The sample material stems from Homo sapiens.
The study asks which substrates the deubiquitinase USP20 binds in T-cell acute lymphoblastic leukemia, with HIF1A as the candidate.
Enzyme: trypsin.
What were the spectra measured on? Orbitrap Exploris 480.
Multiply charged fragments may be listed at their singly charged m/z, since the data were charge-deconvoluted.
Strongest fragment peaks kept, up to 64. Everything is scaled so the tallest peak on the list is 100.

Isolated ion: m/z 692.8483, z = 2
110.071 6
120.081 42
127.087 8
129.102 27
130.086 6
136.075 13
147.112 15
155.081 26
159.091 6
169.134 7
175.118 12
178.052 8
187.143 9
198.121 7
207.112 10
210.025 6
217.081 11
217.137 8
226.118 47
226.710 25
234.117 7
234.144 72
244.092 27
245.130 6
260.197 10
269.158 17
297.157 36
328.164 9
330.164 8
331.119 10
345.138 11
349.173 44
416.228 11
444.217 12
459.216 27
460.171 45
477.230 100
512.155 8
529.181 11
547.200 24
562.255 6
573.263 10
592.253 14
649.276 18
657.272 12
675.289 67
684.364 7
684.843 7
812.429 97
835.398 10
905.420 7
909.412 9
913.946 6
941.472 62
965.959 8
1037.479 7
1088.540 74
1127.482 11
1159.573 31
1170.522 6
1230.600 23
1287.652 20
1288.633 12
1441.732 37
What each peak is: {"y1": 175.118, "y6": 812.429, "y7": 941.472, "y8": 1088.540, "y9": 1159.573, "y10": 1230.600, "y11": 1287.652, "b2": 155.081, "b3": 226.118, "b4": 297.157, "b5": 444.217, "b6": 573.263, "a2": 127.087, "a3": 198.121, "a4": 269.158, "a5": 416.228, "imm F": 120.081, "imm Y": 136.075}
Top candidate: PGAAFEPTYIYR (prob. 99%)
Theoretical neutral mass: 1383.6823 Da | Precursor error: -0.2 ppm | Intensity explained: 40% | Cleavages seen: 7 of 11 | Protein: Ubiquitin carboxyl-terminal hydrolase 10 (USP10, Q14694) | Protein positions: 495-506 | Stretches of unproven order: P7-Y11